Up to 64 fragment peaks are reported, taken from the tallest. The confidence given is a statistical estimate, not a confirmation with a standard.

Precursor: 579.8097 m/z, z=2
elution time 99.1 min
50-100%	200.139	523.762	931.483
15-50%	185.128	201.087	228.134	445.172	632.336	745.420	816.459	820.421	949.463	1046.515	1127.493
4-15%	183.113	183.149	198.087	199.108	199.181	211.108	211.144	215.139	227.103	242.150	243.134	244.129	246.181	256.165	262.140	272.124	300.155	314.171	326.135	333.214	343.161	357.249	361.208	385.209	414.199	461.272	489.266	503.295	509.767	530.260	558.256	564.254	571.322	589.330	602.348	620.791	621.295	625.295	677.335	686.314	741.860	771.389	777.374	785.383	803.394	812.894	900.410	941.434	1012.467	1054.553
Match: NLDAIEQSIR, 0.99
Chemical formula: C48H83N15O18
Precursor mass error: +0.7 ppm
Share of listed intensity explained: 31%
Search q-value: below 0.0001
Precursor neutral mass: 1157.605 Da
Marked peaks: y4 = 503.295 | y5 = 632.336 | y6 = 745.420 | y7 = 816.459 | y8 = 931.483 | b2 = 228.134 | b3 = 343.161 | b4 = 414.199 | b2-NH3 = 211.108 | b3-NH3 = 326.135 | a2 = 200.139 | internal-LDA = 300.155 | internal-AIE = 314.171

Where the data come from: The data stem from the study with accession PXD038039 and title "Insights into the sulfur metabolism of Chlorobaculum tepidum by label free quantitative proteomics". The sample material stems from Chlorobaculum tepidum TLS. The sample: material: whole cell lysate; time: 40 hours post incubation. The protease used was trypsin. The fragments were produced by HCD.